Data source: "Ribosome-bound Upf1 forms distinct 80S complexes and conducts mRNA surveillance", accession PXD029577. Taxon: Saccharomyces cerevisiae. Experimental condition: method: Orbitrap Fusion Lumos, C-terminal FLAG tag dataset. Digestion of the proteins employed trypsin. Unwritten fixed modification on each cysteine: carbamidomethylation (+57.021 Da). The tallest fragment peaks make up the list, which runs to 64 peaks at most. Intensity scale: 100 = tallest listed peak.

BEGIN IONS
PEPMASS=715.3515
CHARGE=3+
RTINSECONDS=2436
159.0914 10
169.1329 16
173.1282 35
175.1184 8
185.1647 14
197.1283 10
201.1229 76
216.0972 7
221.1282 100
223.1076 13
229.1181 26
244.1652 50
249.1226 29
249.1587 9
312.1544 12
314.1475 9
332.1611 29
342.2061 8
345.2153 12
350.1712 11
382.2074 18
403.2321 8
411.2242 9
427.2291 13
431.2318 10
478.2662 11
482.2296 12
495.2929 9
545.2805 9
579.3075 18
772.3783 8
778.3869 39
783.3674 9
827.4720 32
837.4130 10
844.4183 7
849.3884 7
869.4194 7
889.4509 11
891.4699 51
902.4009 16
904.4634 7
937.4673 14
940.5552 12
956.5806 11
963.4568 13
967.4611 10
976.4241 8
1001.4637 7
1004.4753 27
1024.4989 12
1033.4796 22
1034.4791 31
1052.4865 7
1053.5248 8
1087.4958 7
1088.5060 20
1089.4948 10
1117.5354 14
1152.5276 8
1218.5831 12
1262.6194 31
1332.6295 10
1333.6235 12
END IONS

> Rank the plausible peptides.
- TFTVLSYNTLCQHYATPK | secure

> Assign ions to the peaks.
a2 221.1282, y2 244.1652, b3-18 332.1611, b2 249.1226, y8 1004.4753, y5 579.3075, y9 1117.5354, y10 1218.5831, y3 345.2153, y11 isotope 1333.6235, b3 350.1712, y11 1332.6295, b4-18 431.2318, b13(2+) 783.3674, y7 844.4183

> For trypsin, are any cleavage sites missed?
No site was missed.